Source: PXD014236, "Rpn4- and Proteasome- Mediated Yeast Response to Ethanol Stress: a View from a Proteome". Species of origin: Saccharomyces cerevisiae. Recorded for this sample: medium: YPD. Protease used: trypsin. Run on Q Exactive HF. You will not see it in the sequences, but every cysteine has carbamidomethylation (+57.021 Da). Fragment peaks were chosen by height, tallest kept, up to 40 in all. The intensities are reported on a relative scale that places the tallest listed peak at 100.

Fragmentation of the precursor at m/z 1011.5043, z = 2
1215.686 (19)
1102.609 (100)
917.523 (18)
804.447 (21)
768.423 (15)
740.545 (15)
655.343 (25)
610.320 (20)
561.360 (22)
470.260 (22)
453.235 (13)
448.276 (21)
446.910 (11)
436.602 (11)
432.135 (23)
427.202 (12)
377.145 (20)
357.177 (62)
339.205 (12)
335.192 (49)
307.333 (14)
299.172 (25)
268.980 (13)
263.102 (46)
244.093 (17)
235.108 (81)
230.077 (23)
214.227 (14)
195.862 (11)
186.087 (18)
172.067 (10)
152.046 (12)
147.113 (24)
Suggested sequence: DFNDSDLIGQINELISTK, 99%
Modified residues: none
Molecular formula: C87H140N22O33
Share of listed intensity explained: 75%
Organism: Saccharomyces cerevisiae
Annotation:
1215.686 (19) y11
1102.609 (100) y10
917.523 (18) y8
804.447 (21) y7
768.423 (15) none
740.545 (15) none
655.343 (25) none
610.320 (20) none
561.360 (22) y5
470.260 (22) int. INEL
453.235 (13) none
448.276 (21) y4
446.910 (11) none
436.602 (11) none
432.135 (23) int. NDSD
427.202 (12) none
377.145 (20) b3
357.177 (62) int. INE
339.205 (12) none
335.192 (49) y3
307.333 (14) none
299.172 (25) int. IGQ
268.980 (13) none
263.102 (46) b2
244.093 (17) int. NE
235.108 (81) a2
230.077 (23) int. ND
214.227 (14) none
195.862 (11) none
186.087 (18) int. GQ
172.067 (10) none
152.046 (12) none
147.113 (24) y1